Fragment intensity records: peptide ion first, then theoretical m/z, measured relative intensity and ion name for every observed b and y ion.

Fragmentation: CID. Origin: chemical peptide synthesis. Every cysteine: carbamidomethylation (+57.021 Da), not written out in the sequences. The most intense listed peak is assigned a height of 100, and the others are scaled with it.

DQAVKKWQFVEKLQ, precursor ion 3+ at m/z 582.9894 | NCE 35
1077.573: 3.00 (y8+) / 891.493: 3.00 (y7+) / 856.468: 2.00 (b7+) / 800.946: 34.01 (b13++) / 763.435: 21.00 (y6+) / 752.438: 87.01 (y12++) / 744.404: 17.00 (b12++) / 716.919: 36.01 (y11++)
680.356: 6.00 (b11++) / 670.388: 8.00 (b6+) / 667.385: 36.01 (y10++) / 616.366: 17.00 (y5+) / 603.338: 11.00 (y9++) / 566.301: 3.00 (b9++) / 542.293: 1.00 (b5+) / 539.290: 100.00 (y8++)
517.298: 13.00 (y4+) / 492.767: 2.00 (b8++) / 414.198: 6.00 (b4+) / 388.255: 4.00 (y3+) / 315.130: 17.00 (b3+) / 260.160: 4.00 (y2+) / 244.093: 18.01 (b2+)

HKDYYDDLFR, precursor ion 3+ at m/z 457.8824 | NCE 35
937.369: 3.85 (b7+) / 828.389: 5.77 (y6+) / 822.342: 5.77 (b6+) / 707.315: 9.61 (b5+) / 665.325: 96.14 (y5+) / 617.791: 5.77 (y9++) / 550.298: 100.00 (y4+) / 544.251: 13.46 (b4+)
525.730: 7.69 (b8++) / 496.230: 1.92 (y7++) / 469.188: 38.45 (b7++) / 435.271: 59.62 (y3+) / 414.698: 7.69 (y6++) / 411.674: 78.86 (b6++) / 381.188: 5.77 (b3+) / 354.161: 38.45 (b5++)
322.187: 57.71 (y2+) / 266.161: 1.92 (b2+) / 175.119: 7.69 (y1+)

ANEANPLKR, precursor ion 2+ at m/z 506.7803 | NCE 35
838.442: 7.84 (b8+) / 827.473: 37.26 (y7+) / 710.347: 5.88 (b7+) / 698.431: 100.00 (y6+) / 627.394: 88.23 (y5+) / 597.263: 1.96 (b6+) / 513.351: 94.14 (y4+) / 500.210: 3.92 (b5+)
471.262: 68.60 (y8++) / 419.725: 3.92 (b8++) / 416.298: 11.77 (y3+) / 414.240: 45.09 (y7++) / 386.167: 11.77 (b4+) / 349.719: 17.65 (y6++) / 315.130: 35.30 (b3+) / 314.200: 3.92 (y5++)
303.214: 15.69 (y2+) / 257.179: 15.69 (y4++) / 186.087: 27.44 (b2+) / 175.119: 33.33 (y1+)

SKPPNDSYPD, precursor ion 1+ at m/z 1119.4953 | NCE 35
1032.463: 1.00 (y9+) / 904.368: 100.00 (y8+) / 889.405: 31.01 (b8+) / 807.316: 2.00 (y7+) / 726.342: 3.00 (b7+) / 639.310: 5.00 (b6+) / 524.283: 1.00 (b5+)